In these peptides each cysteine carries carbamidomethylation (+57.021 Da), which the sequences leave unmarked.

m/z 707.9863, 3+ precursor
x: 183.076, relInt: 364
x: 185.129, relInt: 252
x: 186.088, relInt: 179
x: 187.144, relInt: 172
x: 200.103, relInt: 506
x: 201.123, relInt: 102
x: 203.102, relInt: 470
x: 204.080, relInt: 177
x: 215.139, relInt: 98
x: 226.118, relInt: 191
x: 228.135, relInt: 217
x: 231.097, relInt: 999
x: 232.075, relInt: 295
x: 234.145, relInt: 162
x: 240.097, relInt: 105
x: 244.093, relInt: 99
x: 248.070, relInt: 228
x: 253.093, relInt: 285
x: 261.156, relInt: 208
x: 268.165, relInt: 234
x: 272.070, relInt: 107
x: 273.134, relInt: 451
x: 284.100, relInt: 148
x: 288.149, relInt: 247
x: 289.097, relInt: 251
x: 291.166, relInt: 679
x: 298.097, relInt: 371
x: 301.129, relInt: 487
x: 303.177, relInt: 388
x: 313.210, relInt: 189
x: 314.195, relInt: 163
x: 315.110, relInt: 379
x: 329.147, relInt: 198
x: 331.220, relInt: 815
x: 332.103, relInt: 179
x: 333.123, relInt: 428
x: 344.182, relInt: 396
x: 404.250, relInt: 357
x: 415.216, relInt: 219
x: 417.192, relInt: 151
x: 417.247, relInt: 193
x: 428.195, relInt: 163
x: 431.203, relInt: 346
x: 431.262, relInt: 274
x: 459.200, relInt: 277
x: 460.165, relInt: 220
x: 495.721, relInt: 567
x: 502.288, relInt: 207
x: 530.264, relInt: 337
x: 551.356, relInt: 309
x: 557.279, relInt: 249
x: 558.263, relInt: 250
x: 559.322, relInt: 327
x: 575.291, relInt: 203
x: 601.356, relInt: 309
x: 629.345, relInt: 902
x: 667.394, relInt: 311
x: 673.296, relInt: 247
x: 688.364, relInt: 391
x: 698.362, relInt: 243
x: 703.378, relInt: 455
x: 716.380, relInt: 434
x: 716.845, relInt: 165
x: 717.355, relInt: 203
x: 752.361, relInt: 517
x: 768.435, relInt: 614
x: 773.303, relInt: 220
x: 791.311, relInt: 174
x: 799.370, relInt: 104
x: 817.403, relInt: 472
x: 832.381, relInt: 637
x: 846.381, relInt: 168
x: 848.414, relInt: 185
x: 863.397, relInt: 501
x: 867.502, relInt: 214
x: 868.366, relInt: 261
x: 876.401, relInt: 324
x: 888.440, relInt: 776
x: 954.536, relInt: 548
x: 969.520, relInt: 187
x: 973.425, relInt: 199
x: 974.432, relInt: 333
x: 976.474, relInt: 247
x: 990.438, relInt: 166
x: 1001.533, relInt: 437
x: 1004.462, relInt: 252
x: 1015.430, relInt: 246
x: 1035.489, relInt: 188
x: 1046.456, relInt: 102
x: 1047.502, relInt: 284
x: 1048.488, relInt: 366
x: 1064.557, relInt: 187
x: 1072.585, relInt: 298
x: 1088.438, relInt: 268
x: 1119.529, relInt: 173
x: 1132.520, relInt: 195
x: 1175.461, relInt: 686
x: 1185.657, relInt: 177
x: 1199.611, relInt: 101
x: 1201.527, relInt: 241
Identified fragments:
| m/z | ion |
|---|---|
| 288.149 | y4(2+) |
| 313.210 | y2-H2O |
| 314.195 | y2-NH3 |
| 315.110 | CAT-H2O internal |
| 331.220 | y2 |
| 333.123 | CAT internal |
| 431.203 | a4 |
| 459.200 | b4 |
| 495.721 | y7(2+) |
| 557.279 | y4-H2O |
| 558.263 | y4-NH3 |
| 575.291 | y4 |
| 673.296 | y5-NH3 |
| 716.845 | y11(2+) |
| 752.361 | y12(2+) |
| 773.303 | b7-H2O |
| 791.311 | b7 |
| 832.381 | y13(2+) |
| 876.401 | y6 |
| 973.425 | y7-NH3 |
| 974.432 | b16(2+) |
| 990.438 | y7 |
| 1088.438 | y8-NH3 |
| 1132.520 | b10 |
| 1201.527 | y9-NH3 |
Putative peptide: SAYHCATLLDNWDEDRR
Match confidence: 0.99
PTMs: only the fixed ones | Matched intensity: 26% | Protein match: Uncharacterized protein (LMXM_33_1420, E9B4W7) | Residues: 13-29 | Protein's organism: Leishmania mexicana | Observed mass: 2120.937 Da | Order not shown by the fragments: S1-H4, L8-D10, W12-D13, E14-D15

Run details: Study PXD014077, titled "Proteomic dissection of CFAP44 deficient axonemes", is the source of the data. Source organism: Leishmania mexicana MHOM/GT/2001/U1103. The study asks how loss of the axonemal protein CFAP44 changes the protein composition of the Leishmania mexicana flagellar axoneme. Flagellar skeletons were purified from CFAP44 knockout promastigotes and the parental Cas9 T7 line and compared by label-free quantitative proteomics. Conditions of this sample: strain: MHOM/GT/2001/U1103 Cas9 T7; material: flagellar skeletons (axonemes) of promastigotes; genotype: parental (Cas9 T7); extract: detergent- and salt-insoluble flagellar skeleton fraction. Digest: trypsin. Acquisition: HCD on Q Exactive.